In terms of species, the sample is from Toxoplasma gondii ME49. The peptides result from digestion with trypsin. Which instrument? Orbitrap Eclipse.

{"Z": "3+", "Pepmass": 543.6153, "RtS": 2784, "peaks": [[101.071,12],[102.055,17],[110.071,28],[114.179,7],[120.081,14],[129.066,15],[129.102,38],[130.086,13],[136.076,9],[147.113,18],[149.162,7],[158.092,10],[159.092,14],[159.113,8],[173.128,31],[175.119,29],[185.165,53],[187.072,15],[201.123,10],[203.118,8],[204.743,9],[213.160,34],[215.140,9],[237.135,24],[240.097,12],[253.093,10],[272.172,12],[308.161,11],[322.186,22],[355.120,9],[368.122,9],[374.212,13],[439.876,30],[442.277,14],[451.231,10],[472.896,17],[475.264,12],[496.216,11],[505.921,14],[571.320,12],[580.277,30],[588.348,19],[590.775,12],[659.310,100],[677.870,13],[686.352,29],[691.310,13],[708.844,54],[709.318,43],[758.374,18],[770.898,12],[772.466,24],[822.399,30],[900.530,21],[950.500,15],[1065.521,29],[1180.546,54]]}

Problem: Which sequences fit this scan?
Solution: {"IVVHDDKLEEEFR": "secure, 99%"}

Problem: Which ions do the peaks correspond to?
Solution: 102.055 -> immonium E, 110.071 -> immonium H, 120.081 -> immonium F, 158.092 -> y1-NH3+, 175.119 -> y1+, 185.165 -> a2+, 213.160 -> b2+, 237.135 -> internal VH, 253.093 -> internal HD, 322.186 -> y2+, 368.122 -> internal HDD, 439.876 -> y10+++, 451.231 -> y3+, 472.896 -> y11+++, 496.216 -> internal HDDK, 505.921 -> y12+++, 580.277 -> y4+, 590.775 -> y9++, 659.310 -> y10++, 691.310 -> y5-H2O+, 708.844 -> y11++, 709.318 -> y5+, 758.374 -> y12++, 822.399 -> y6+, 950.500 -> y7+, 1065.521 -> y8+, 1180.546 -> y9+